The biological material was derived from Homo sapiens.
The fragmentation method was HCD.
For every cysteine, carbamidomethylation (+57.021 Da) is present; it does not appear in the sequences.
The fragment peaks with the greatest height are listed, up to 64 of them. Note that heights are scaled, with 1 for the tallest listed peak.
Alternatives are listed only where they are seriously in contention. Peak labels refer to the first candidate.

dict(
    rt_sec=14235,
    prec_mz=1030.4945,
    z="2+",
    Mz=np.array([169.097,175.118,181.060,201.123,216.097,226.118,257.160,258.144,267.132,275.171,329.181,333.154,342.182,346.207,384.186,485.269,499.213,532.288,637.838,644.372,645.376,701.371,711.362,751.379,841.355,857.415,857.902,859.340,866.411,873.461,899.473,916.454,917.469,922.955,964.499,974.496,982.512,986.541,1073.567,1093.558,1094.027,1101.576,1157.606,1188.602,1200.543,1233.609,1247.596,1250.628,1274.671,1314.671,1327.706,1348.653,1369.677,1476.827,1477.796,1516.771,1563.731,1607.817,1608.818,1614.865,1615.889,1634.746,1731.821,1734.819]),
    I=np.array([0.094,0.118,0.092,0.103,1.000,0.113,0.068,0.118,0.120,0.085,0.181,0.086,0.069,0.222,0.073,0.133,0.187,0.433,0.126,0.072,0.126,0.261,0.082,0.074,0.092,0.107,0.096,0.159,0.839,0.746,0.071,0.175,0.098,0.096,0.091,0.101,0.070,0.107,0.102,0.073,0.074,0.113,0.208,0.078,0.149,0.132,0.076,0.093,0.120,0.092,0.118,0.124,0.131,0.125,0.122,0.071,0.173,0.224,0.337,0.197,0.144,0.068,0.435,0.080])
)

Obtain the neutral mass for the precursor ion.
M = (m/z − 1.00728) × 2 = 2058.974 Da.

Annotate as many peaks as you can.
[(275.171, "y2+ +QK"), (346.207, "y3+ +A"), (532.288, "y4+ +W"), (645.376, "y5+ +I"), (873.461, "y7+ +PM"), (986.541, "y8+ +L"), (1073.567, "y9+ +S"), (1233.609, "y10+ +C"), (1348.653, "y11+ +D"), (1563.731, "y14+ +GGT"), (1634.746, "y15+ +A"), (1731.821, "y16+ +P"), (866.411, "y16++"), (922.955, "y17++ +I"), (216.097, "b2+ +SQ"), (329.181, "b3+ +I"), (257.160, "y2-H2O+"), (258.144, "y2-NH3+"), (857.415, "y16-H2O++"), (857.902, "y16-NH3++"), (169.097, "int. PA"), (201.123, "int. SL"), (226.118, "int. PAG"), (342.182, "int. LPM"), (384.186, "int. PAGGT"), (499.213, "int. PAGGTD")]

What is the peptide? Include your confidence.
SQIPAGGTDCSLPMIWAQK [firm, 99%]

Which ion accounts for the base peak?
That's b2+ at m/z 216.097, in other words the first 2 residues (SQ), charge 1+.